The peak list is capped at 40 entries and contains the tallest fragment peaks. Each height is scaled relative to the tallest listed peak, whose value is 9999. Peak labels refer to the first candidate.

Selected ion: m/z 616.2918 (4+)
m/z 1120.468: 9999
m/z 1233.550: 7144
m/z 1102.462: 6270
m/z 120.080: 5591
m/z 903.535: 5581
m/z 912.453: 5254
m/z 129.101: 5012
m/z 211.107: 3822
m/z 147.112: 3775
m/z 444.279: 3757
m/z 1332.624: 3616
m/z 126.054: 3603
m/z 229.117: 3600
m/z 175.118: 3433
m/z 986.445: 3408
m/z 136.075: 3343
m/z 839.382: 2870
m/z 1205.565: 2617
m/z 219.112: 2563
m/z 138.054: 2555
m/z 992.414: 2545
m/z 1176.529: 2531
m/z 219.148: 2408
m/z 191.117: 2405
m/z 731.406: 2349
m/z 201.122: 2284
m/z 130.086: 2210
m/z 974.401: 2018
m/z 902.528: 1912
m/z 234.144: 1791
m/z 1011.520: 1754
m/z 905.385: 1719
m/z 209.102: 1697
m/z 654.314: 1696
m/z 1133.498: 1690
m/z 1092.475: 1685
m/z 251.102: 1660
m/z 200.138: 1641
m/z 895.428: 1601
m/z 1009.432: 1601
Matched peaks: {"147.112": "y1 +K", "912.453": "y8", "905.385": "b7", "992.414": "b8 +S", "1120.468": "b9 +Q", "1233.550": "b10 +I", "1332.624": "b11 +V", "129.101": "y1-H2O", "130.086": "y1-NH3", "895.428": "y8-NH3", "974.401": "b8-H2O", "1102.462": "b9-H2O", "1092.475": "a9", "1205.565": "a10", "136.075": "immonium Y"}
Call: (+57.02)-TEHTQNHSQIVM(+15.99)AEAMTYAVK 10%; alternatively TEHTQNH(+57.02)SQIVM(+15.99)AEAMTYAVK 10%; alternatively TEH(+57.02)TQNHSQIVM(+15.99)AEAMTYAVK 10%
Same sequence; the site is what is uncertain.
Measured neutral mass: 2461.138 Da

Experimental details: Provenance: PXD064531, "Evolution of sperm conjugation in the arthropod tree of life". Sample details: organism: Cuerna striata; material: spermatostyles (pooled from several males); extract: SDS-PAGE gel slice, in-gel tryptic digest; fraction: gel slice 3. Digestion enzyme: trypsin. Run on Orbitrap Fusion Lumos.